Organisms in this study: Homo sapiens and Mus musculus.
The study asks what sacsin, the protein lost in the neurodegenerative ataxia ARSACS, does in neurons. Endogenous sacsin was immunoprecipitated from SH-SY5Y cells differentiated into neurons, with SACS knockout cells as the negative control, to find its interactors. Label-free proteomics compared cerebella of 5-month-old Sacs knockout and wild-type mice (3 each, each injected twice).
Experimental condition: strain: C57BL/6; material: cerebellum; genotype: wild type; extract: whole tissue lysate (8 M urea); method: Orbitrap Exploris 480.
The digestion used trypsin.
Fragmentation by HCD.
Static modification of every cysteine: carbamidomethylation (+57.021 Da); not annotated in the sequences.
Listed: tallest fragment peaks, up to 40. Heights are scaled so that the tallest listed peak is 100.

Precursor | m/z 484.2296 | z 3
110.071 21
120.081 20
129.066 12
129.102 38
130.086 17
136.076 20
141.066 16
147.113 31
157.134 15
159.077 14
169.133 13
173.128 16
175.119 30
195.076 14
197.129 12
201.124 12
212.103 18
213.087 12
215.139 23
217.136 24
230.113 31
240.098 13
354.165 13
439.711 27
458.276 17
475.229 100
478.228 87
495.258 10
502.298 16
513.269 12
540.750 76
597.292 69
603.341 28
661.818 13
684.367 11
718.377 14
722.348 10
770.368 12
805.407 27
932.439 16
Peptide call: QELMASMEEARR (0.99)
Mods: none | Molecular formula: C57H99N19O21S2 | Monoisotopic mass: 1449.6704 Da | Error: -2.4 ppm | Bonds covered: 6 of 11 | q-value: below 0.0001 | Source protein: Plectin (Plec, Q9QXS1) | Protein's organism: Mus musculus
Labelled peaks:
int. AS-18: 141.066
int. AS: 159.077
y1: 175.119
a2: 230.113
b2-18: 240.098
b3-17: 354.165
y7^2: 439.711
y8^2: 475.229
precursor-18^3: 478.228
y9^2: 540.750
y10^2: 597.292
y11^2: 661.818